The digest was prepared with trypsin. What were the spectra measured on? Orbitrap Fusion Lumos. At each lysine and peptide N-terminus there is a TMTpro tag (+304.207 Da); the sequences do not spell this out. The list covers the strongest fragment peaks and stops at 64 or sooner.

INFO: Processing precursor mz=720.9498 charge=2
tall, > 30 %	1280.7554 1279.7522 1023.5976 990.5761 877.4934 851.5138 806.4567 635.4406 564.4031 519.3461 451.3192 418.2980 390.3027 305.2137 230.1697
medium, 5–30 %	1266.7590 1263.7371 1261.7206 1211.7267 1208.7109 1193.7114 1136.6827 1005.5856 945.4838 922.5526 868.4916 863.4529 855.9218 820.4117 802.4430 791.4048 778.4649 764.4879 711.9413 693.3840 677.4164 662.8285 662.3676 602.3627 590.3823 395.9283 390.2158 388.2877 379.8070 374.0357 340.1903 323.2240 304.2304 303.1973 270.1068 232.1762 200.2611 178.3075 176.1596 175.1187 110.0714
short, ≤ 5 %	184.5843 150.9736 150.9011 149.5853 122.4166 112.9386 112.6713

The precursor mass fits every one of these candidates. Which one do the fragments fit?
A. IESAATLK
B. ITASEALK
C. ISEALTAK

B, that is, ITASEALK. Matched fragment ions of the b and y series: 6 for A, 14 for B and 4 for C.

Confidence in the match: secure, 99%
Ions assigned:
ion	m/z
tag ion	305.2137
a_1	390.3027
b_1	418.2980
y_1	451.3192
b_2	519.3461
y_2	564.4031
b_3	590.3823
y_3	635.4406
b_4	677.4164
precursor-H2O^2	711.9413
y_4	764.4879
a_5	778.4649
b_5	806.4567
y_5	851.5138
b_6	877.4934
y_6	922.5526
b_7	990.5761
y_7-H2O	1005.5856
y_7	1023.5976